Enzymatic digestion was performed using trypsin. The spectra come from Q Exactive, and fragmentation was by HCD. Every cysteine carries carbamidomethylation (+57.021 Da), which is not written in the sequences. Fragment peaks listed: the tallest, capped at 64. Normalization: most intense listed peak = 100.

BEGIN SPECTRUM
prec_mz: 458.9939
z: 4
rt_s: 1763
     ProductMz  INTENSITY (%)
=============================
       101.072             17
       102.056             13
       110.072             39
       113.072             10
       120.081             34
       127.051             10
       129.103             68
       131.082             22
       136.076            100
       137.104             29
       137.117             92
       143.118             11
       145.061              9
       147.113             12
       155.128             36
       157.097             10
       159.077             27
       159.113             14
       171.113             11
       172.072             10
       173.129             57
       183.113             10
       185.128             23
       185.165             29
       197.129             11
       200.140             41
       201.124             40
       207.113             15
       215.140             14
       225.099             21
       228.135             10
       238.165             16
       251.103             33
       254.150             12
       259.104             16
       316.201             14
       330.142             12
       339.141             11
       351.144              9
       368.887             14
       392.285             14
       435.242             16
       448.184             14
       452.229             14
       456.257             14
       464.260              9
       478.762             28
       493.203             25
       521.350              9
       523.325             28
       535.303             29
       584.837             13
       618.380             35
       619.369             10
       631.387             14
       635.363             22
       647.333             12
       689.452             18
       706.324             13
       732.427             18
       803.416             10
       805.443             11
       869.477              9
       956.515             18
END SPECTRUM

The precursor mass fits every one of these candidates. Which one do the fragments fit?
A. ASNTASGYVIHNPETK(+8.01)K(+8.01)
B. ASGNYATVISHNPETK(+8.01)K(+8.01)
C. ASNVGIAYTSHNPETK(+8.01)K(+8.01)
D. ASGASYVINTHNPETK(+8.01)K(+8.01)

B. Count the b and y ions that match: 7 for A, 14 for B, 9 for C and 7 for D.

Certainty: 0.99
Annotation:
- 102.06: E immonium
- 110.07: H immonium
- 131.08: a_2
- 136.08: Y immonium
- 137.12: y_1-H2O
- 155.13: y_1
- 159.08: b_2
- 259.10: SGN internal
- 330.14: b_4
- 339.14: SHN internal
- 392.29: y_3
- 435.24: y_7++
- 452.23: ISHN internal
- 464.26: PETK(+8.01) internal
- 478.76: y_8++
- 493.20: b_5
- 535.30: y_9++
- 584.84: y_10++
- 618.38: y_5
- 635.36: y_11++
- 732.43: y_6
- 869.48: y_7
- 956.52: y_8